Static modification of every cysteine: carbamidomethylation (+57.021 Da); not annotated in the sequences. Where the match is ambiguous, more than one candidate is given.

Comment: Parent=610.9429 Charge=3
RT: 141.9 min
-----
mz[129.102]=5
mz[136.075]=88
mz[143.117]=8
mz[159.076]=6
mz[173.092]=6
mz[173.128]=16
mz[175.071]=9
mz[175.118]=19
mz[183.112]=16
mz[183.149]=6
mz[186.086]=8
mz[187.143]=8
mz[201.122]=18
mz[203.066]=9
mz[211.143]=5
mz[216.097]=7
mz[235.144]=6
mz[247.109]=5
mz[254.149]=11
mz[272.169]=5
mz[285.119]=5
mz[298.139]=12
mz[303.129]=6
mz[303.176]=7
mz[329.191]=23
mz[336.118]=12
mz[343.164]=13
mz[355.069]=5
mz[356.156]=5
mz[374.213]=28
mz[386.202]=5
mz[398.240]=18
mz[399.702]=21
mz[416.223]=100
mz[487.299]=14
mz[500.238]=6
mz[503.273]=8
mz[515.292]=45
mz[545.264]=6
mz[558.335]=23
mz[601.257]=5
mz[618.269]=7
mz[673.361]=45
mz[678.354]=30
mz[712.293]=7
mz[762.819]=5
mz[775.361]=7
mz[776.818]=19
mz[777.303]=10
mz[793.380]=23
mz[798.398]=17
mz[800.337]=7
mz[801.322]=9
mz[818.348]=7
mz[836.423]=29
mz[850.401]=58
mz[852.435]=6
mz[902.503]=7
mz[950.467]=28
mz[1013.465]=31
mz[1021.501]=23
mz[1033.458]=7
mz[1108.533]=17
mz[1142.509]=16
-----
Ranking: {"DSISNTAEYGDYVSGPR": 0.99}
PTMs: none; Formula: C77H115N21O31; Theoretical neutral mass: 1829.8068 Da; Bond coverage: 12 of 16; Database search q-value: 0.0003; Precursor neutral mass: 1829.807 Da; Order not shown by the fragments: D1-S2, I3-T6
Annotation: 136.075 imm Y, 173.092 internal TA, 175.071 a2, 175.118 y1, 203.066 b2, 216.097 internal NT, 272.169 y2, 285.119 internal SNT-H2O, 298.139 b3-H2O, 303.129 internal SNT, 329.191 y3, 336.118 internal YGD, 416.223 y4, 515.292 y5, 618.269 b6, 678.354 y6, 793.380 y7, 800.337 b8-H2O, 801.322 b8-NH3, 818.348 b8, 850.401 y8, 1013.465 y9, 1142.509 y10
Looks chimeric with: LSANYDAIAQR (2+), giving 201.122 b2, 303.176 y2, 374.213 y3, 386.202 b4, 487.299 y4, 558.335 y5, 673.361 y6, 836.423 y7, 950.467 y8, 1021.501 y9, 1108.533 y10

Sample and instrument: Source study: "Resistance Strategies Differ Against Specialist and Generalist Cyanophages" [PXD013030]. The sample: organism: Synechococcus; treatment: cyanophage infection. Enzymatic digestion was performed using trypsin. The fragmentation method was HCD, and the measurements were made on Q Exactive.